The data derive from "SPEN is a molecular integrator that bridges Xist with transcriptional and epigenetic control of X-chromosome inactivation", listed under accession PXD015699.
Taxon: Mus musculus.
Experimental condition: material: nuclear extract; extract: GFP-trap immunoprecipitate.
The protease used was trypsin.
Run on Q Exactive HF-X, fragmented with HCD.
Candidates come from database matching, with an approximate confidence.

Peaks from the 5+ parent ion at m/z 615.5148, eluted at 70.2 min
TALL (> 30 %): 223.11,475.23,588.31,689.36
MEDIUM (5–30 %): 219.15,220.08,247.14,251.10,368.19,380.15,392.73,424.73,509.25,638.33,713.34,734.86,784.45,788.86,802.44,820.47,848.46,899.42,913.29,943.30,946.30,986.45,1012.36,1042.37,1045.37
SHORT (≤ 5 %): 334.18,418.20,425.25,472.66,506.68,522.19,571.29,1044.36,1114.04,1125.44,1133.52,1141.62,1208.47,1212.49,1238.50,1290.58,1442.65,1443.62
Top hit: GRPPTEPLPDGWIMTFHNSGVPVYLHR 60%; alternatively none of these 40%
Measured neutral mass: 3072.538 Da
Fragment ions: b_7^2+ at 368.19; y_6^2+ at 392.73; b_8^2+ at 424.73; b_6 at 638.33; y_6 at 784.45; a_8 at 820.47; b_8 at 848.46; y_10 at 1141.62